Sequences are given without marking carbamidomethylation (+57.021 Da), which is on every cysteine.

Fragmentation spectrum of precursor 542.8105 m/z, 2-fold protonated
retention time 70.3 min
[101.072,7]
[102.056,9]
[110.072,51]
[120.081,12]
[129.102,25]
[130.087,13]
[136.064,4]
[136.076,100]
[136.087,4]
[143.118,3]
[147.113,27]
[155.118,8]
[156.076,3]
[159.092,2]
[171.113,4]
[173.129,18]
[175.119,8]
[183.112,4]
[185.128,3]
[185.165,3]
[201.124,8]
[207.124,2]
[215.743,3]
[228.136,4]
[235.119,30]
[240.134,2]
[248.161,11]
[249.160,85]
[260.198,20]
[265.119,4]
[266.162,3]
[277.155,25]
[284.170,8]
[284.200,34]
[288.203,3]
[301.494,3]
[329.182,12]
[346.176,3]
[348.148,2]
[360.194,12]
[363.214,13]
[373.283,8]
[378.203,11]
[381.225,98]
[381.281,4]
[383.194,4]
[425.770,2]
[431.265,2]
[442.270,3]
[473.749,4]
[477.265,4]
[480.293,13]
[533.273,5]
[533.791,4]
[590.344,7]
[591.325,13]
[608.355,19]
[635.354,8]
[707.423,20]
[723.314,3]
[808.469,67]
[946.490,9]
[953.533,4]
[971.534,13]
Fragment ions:
147.11,y1 +K
284.17,y2 +H
381.23,y3 +P
480.29,y4 +V
608.36,y5 +Q
707.42,y6 +V
808.47,y7 +T
971.53,y8 +Y
277.16,b2 +LY
378.20,b3 +T
129.10,y1-H2O
130.09,y1-NH3
266.16,y2-H2O
363.21,y3-H2O
591.33,y5-NH3
360.19,b3-H2O
249.16,a2
173.13,int. TV-CO
183.11,int. TV-H2O
201.12,int. TV
207.12,int. PH-CO
228.14,int. VQ
235.12,int. PH
265.12,int. YT
329.18,int. TVQ
101.07,immonium Q
110.07,immonium H
136.08,immonium Y
Candidate: LYTVQVPHK (99%)
Molecular formula: C51H81N13O13
Calculated mass: 1083.6077 Da
Precursor mass error: -1.1 ppm
Backbone bonds with an ion: 8 of 8
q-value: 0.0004
Taxon: Gallus gallus
Observed mass: 1083.606 Da

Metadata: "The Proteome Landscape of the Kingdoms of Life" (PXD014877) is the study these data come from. Sample conditions: organism: Gallus gallus; fraction: high-pH fraction 7. Cleaved with trypsin. These are HCD spectra acquired on Q Exactive.